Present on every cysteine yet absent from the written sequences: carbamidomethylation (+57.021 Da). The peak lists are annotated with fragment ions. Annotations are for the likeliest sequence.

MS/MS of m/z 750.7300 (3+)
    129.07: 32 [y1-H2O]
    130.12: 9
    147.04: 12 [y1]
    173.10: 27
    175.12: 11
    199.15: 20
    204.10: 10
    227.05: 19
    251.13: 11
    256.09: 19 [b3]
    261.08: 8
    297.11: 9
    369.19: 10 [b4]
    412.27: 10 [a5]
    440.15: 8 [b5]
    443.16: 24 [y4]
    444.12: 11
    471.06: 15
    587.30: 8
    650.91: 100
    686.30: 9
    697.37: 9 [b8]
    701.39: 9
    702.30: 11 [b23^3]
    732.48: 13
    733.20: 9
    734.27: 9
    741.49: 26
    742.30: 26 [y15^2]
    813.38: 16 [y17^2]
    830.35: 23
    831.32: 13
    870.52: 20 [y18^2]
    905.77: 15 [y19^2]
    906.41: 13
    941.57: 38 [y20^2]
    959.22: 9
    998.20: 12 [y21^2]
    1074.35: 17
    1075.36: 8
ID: AALLAADAAPKDNDGGDAAVPAKK [very likely, 90%]
Modified residues: none
Matched intensity: 39%
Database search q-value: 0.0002
Protein: Ribosomal L1 domain-containing protein CG13096 (CG13096, Q9VLK2)
Location: 573-596
Protein's organism: Drosophila melanogaster
Neutral mass: 2249.168 Da
Stretches of unproven order: A1-L3, P10-V20, P21-K23

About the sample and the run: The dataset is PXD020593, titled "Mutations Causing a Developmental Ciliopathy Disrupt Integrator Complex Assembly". Species listed for the study: Drosophila melanogaster and Homo sapiens. Proteolysis: trypsin. Spectra from Orbitrap Fusion. MS2 resolution: low (0.5 m/z tolerance).